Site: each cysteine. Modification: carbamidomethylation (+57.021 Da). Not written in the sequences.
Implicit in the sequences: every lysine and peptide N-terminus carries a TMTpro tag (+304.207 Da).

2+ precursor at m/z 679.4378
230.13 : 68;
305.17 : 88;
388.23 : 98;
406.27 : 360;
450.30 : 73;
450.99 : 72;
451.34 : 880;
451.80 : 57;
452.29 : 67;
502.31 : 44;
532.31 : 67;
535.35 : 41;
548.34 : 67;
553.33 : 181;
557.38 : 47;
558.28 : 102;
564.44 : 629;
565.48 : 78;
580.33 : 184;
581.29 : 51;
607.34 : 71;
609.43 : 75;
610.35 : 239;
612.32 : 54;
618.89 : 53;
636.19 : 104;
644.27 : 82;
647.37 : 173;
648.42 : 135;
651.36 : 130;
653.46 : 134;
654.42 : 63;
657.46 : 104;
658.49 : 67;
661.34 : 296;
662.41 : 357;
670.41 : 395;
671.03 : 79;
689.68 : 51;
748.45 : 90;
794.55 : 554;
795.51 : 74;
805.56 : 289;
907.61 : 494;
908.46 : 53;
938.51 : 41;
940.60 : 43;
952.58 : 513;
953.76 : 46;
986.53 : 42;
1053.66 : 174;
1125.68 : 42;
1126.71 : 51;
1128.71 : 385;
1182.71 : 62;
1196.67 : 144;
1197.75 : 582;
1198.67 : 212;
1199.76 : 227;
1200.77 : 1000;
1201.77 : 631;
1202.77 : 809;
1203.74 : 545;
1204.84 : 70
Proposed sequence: TFGAILK
Probability: 98%
Mods: only the fixed ones | Elemental formula: C52[13C]14H110N10[15N]4O15 | Calculated monoisotopic mass: 1356.8626 Da | Precursor error: -1.2 ppm | Explained intensity: 38% | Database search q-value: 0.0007 | Protein: Uncharacterized protein (KY5_5897c, A0A291QHJ9) | Precursor neutral mass: 1356.861 Da
Peak identities: [(406.27, "b1"), (451.34, "y1"), (535.35, "b2-18"), (553.33, "b2"), (564.44, "y2"), (565.48, "y2 13C"), (610.35, "b3"), (670.41, "precursor-18(2+)"), (748.45, "y4"), (794.55, "b5"), (795.51, "b5 13C"), (805.56, "y5"), (907.61, "b6"), (908.46, "b6 13C"), (952.58, "y6"), (953.76, "y6 13C")]

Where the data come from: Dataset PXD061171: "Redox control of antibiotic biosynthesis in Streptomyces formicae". Sample organism: Streptomyces formicae. Enzyme: trypsin. Mass spectrometer: Orbitrap Eclipse. Fragmentation method: CID. Fragments were measured at unit resolution, so match them within 0.5 m/z.